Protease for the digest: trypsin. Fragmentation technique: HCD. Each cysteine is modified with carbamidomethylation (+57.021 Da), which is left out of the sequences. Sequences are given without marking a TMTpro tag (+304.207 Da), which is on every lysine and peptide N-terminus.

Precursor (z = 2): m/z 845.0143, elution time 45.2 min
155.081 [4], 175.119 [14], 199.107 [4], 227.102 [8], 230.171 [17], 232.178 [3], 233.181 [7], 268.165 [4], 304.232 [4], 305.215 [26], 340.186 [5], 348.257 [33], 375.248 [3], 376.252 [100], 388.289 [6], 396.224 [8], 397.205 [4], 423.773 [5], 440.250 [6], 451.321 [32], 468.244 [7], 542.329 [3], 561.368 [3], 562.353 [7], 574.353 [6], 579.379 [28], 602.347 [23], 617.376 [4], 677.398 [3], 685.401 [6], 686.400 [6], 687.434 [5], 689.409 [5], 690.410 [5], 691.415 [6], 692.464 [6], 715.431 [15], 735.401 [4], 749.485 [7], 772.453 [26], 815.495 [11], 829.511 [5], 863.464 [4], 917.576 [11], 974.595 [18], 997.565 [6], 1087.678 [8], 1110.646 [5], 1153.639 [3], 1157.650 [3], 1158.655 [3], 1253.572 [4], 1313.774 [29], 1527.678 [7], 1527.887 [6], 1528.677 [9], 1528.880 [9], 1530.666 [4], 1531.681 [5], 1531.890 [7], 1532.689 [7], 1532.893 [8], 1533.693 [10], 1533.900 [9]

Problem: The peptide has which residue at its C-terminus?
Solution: Lysine (K)

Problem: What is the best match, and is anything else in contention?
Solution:
1. APELGAPGIQK, high, 99%

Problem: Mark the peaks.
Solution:
155.081 internal PG
199.107 internal PE-CO
227.102 internal PE
268.165 internal PGI
305.215 whole tag
340.186 internal PEL
348.257 a1
376.252 b1
396.224 internal PGIQ
423.773 y5++
451.321 y1
468.244 internal PELGA
561.368 y2-H2O
562.353 y2-NH3
574.353 a3
579.379 y2
602.347 b3
687.434 a4
692.464 y3
715.431 b4
749.485 y4
772.453 b5
829.511 y5-NH3
917.576 y6
974.595 y7
997.565 b8
1087.678 y8
1110.646 b9
1313.774 y10